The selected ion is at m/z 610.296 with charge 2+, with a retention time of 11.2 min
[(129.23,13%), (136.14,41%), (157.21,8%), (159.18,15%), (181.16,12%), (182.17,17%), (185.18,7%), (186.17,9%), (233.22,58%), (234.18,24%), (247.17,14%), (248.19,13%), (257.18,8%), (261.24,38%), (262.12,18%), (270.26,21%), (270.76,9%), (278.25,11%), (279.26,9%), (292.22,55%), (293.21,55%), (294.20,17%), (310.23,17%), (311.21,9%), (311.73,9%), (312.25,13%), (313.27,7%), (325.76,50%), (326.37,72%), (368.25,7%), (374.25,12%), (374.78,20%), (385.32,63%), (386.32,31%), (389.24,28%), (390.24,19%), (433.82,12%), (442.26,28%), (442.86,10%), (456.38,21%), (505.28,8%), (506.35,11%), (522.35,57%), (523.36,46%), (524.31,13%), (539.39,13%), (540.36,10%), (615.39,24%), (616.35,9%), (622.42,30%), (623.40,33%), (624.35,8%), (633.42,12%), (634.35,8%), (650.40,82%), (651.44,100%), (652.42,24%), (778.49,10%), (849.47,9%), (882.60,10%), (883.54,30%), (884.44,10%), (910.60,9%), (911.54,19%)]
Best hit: RLDHQPYQY
Conf.: 99%
Modified residues: none
Chemical formula: C55H78N16O16
Theoretical neutral mass: 1218.5782 Da
Matched intensity: 30%
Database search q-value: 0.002
Source protein: Hexamerin 110 (Hex110, A0A7M6UMR7)
Organism: Apis mellifera
Precursor neutral mass: 1218.577 Da
Specificity: one end was not made by the enzyme
Fragment assignments:
[(129.23,13%) a1, (136.14,41%) immonium Y, (157.21,8%) n/a, (159.18,15%) n/a, (181.16,12%) n/a, (182.17,17%) y1, (185.18,7%) n/a, (186.17,9%) n/a, (233.22,58%) n/a, (234.18,24%) n/a, (247.17,14%) n/a, (248.19,13%) n/a, (257.18,8%) n/a, (261.24,38%) n/a, (262.12,18%) n/a, (270.26,21%) b2, (270.76,9%) n/a, (278.25,11%) n/a, (279.26,9%) n/a, (292.22,55%) y2-H2O, (293.21,55%) n/a, (294.20,17%) n/a, (310.23,17%) y2, (311.21,9%) n/a, (311.73,9%) n/a, (312.25,13%) n/a, (313.27,7%) n/a, (325.76,50%) b5^2+, (326.37,72%) n/a, (368.25,7%) b3-NH3, (374.25,12%) n/a, (374.78,20%) n/a, (385.32,63%) b3, (386.32,31%) n/a, (389.24,28%) n/a, (390.24,19%) n/a, (433.82,12%) n/a, (442.26,28%) n/a, (442.86,10%) n/a, (456.38,21%) n/a, (505.28,8%) b4-NH3, (506.35,11%) n/a, (522.35,57%) b4, (523.36,46%) n/a, (524.31,13%) n/a, (539.39,13%) n/a, (540.36,10%) n/a, (615.39,24%) n/a, (616.35,9%) n/a, (622.42,30%) n/a, (623.40,33%) n/a, (624.35,8%) n/a, (633.42,12%) b5-NH3, (634.35,8%) n/a, (650.40,82%) b5, (651.44,100%) n/a, (652.42,24%) n/a, (778.49,10%) n/a, (849.47,9%) n/a, (882.60,10%) n/a, (883.54,30%) n/a, (884.44,10%) n/a, (910.60,9%) b7, (911.54,19%) n/a]

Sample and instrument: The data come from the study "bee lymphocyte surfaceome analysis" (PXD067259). Sample from Apis mellifera. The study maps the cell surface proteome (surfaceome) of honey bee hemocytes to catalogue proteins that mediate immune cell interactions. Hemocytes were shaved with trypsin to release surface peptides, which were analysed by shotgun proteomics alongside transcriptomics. The protein sample was treated with trypsin for digestion. Acquisition details: instrument Orbitrap Exploris 240, fragmentation HCD. Fragments were measured at unit resolution, so match them within 0.5 m/z.